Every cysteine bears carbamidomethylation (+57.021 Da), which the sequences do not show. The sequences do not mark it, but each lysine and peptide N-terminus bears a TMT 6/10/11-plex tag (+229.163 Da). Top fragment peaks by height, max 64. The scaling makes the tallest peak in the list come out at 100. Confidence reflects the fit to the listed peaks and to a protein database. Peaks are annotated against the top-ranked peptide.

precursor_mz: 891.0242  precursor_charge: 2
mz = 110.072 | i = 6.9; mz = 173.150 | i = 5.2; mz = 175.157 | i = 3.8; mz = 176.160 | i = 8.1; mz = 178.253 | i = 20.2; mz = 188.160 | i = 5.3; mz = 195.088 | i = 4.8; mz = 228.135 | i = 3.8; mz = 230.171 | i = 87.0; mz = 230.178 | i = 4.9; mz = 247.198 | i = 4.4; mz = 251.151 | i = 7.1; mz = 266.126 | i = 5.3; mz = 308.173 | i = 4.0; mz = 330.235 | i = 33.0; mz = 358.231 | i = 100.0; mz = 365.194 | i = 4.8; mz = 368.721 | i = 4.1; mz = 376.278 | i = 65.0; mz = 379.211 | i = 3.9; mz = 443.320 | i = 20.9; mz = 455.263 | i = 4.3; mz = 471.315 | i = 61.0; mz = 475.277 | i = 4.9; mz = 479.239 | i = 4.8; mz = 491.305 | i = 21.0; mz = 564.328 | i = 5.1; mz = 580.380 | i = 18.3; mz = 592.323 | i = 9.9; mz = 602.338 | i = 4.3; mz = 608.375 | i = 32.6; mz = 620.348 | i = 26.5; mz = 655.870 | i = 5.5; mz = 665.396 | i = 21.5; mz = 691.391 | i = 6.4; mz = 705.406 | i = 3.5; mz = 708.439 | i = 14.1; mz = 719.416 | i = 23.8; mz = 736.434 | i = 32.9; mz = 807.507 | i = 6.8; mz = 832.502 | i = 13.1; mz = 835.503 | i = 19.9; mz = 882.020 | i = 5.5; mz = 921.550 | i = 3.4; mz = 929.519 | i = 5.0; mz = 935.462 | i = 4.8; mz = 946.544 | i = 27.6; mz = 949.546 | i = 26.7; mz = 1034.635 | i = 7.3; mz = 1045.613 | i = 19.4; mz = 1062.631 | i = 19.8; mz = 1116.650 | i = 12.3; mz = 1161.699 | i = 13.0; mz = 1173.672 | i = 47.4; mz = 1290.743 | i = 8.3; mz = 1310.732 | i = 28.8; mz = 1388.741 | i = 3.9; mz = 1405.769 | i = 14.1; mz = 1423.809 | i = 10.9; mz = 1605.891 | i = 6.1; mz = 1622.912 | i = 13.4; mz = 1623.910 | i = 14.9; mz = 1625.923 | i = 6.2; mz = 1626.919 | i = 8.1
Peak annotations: 376.28 = y(1) +K; 491.31 = y(2) +D; 620.35 = y(3) +E; 719.42 = y(4) +V; 832.50 = y(5) +L; 946.54 = y(6) +N; 1045.61 = y(7) +V; 1116.65 = y(8) +A; 1173.67 = y(9) +G; 1310.73 = y(10) +H; 655.87 = y(10)^2; 1423.81 = y(11) +L; 358.23 = b(1) +Q; 471.32 = b(2) +L; 608.38 = b(3) +H; 665.40 = b(4) +G; 736.43 = b(5) +A; 835.50 = b(6) +V; 949.55 = b(7) +N; 475.28 = b(7)^2; 1062.63 = b(8) +L; 1161.70 = b(9) +V; 1290.74 = b(10) +E; 1405.77 = b(11) +D; 602.34 = y(3)-18; 929.52 = y(6)-17; 1388.74 = b(11)-17; 330.24 = a(1); 443.32 = a(2); 580.38 = a(3); 708.44 = a(5); 807.51 = a(6); 921.55 = a(7); 1034.64 = a(8); 882.02 = precursor-18^2; 195.09 = internal-HG; 228.14 = internal-NL; 251.15 = internal-LH; 266.13 = internal-HGA; 308.17 = internal-LHG; 365.19 = internal-HGAV; 379.21 = internal-LHGA; 110.07 = immonium H; 230.17 = intact tag
Possible peptides:
1. QLHGAVNLVEDK (confidence 99%)
Modified residues: only the fixed ones
Theoretical neutral mass: 1780.0249 Da
Mass error: +5.0 ppm
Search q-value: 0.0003

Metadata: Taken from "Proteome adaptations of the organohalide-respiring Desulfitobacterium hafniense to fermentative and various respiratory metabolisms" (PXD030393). The sample was taken from Desulfitobacterium hafniense DCB-2. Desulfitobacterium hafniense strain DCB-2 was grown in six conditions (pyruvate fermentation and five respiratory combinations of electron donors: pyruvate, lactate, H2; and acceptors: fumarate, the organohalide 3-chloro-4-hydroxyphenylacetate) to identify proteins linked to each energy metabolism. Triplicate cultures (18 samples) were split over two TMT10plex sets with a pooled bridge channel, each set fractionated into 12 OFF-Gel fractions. Experimental condition: strain: DCB-2; material: cells; extract: OFF-Gel peptide fraction; fraction: 05. Proteolysis was carried out with trypsin. Precursors were fragmented using HCD; instrument: Orbitrap Fusion Lumos.